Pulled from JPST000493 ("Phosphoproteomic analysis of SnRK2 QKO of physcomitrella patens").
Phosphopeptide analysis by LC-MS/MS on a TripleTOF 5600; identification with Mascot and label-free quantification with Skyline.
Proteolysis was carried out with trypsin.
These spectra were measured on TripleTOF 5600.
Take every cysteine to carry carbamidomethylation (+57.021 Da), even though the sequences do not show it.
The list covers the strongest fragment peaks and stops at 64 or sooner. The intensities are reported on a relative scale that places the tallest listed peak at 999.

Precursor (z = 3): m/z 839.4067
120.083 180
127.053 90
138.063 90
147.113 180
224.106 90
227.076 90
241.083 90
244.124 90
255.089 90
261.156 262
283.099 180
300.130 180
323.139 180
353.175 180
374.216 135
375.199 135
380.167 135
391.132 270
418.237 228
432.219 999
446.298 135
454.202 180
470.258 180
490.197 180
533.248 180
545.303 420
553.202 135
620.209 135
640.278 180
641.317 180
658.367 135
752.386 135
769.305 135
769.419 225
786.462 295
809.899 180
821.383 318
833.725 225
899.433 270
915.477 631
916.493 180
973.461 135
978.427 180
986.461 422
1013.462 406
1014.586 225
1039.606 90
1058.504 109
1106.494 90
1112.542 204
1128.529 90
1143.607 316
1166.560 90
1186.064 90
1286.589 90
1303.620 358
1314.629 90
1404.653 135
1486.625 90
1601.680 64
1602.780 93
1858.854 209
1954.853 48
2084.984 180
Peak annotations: 147.113 is y1, 261.156 is y2, 375.199 is y3, 432.219 is y4, 545.303 is y5, 786.462 is y7, 915.477 is y8, 1143.607 is y10, 1303.620 is y11, 1404.653 is y12, 752.386 is y13^2, 1058.504 is y19^2, 300.130 is b3, 899.433 is b9, 1013.462 is b10, 1112.542 is b11, 1858.854 is b17, 2084.984 is b19, 769.419 is y7-NH3, 1286.589 is y11-NH3, 283.099 is b3-NH3, 454.202 is b5-H2O, 640.278 is b7-NH3, 769.305 is b8-NH3, 1954.853 is b18-NH3, 833.725 is p-NH3^3, 470.258 is internal VQ(deam)QL, 490.197 is internal VTCE
Matches:
1) GQNTAGQEINVTCEVQ(deam)QLLGNNK, probability 0.80
2) GQNTAGQEINVTCEVQQ(deam)LLGNNK, probability 0.20
These differ only in where the modification sits.
Observed mass: 2515.198 Da